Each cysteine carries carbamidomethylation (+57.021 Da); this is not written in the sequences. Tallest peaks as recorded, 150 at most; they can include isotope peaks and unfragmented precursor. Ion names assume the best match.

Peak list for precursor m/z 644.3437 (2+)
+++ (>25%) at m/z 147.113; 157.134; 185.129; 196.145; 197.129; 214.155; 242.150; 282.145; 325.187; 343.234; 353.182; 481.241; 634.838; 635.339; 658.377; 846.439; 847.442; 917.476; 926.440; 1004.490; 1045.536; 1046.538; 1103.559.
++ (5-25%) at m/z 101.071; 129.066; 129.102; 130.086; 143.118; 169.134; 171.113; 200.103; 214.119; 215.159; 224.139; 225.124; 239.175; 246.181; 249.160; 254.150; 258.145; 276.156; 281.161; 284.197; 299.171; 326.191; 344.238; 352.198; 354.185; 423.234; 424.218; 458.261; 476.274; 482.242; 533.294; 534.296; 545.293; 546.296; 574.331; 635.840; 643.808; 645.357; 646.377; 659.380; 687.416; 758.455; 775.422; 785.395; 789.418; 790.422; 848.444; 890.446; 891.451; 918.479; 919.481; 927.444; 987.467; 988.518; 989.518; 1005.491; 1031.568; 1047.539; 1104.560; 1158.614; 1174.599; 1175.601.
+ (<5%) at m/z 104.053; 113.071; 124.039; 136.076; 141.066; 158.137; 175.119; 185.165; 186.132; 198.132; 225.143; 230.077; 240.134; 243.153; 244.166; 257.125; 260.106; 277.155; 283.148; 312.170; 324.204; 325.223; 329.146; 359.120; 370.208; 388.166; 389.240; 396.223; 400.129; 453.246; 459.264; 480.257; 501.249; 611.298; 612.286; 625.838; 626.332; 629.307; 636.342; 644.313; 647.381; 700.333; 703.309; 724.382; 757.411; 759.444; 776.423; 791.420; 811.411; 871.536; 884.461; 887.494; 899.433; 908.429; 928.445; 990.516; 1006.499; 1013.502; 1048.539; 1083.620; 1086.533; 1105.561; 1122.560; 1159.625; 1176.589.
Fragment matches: b2+ at 185.129, y9+ at 1004.490, y1+ at 147.113, a2+ at 157.134, y10+ at 1103.559, y5+ at 533.294, y8+ at 890.446, y9+ isotope at 1005.491, y11+ at 1174.599, y10+ isotope at 1104.560, y6+ at 646.377, y1-H2O+ at 129.102, y1-NH3+ at 130.086, y4-H2O+ at 458.261, y11+ isotope at 1175.601, y7+ at 775.422, y8+ isotope at 891.451, b3+ at 284.197, y5+ isotope at 534.296, y9-NH3+ at 987.467, y2+ at 276.156, y4+ at 476.274, y2-H2O+ at 258.145, y6+ isotope at 647.381, y10+ 2nd isotope at 1105.561, b2+ isotope at 186.132, VND internal at 329.146, y7+ isotope at 776.423, NDE internal at 359.120, y3+ at 389.240, y9+ 2nd isotope at 1006.499, y7-H2O+ at 757.411, a2+ isotope at 158.137, y4-H2O+ isotope at 459.264, y10-NH3+ at 1086.533
Ranked matches:
1) IAVNDELGSLEK (confidence 0.99)
PTMs: none; Molecular formula: C55H94N14O21; Precursor error: +0.8 ppm; Explained intensity: 24%; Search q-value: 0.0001; Protein match: Ribosomal RNA small subunit methyltransferase H (rsmH, P73460); Position in protein: 224-235; Species: Synechocystis sp.
Further peaks fit a co-eluting peptide: QLGAAGMLSDPVK/2 at m/z 643.84, with b2+ at 242.150, y2+ at 246.181, b3+ at 299.171, y3+ at 343.234, b4+ at 370.208, y5+ at 545.293, b7+ at 629.307, y6+ at 658.377, y7+ at 789.418, y8+ at 846.439, y9+ at 917.476, y10+ at 988.518, y11+ at 1045.536, y12+ at 1158.614

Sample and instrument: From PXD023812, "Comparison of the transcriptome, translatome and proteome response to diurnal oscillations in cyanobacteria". Origin (species): Synechocystis sp. PCC 6803 substr. GT-I. The sample: strain: PCC 6803 substrain GT-I; material: cells; medium: BG-11; setting: turbidostat photobioreactor, artificial day-night light regime, 7% CO2. The proteins had been digested by trypsin. MS2 spectra: HCD, acquired on Q Exactive HF.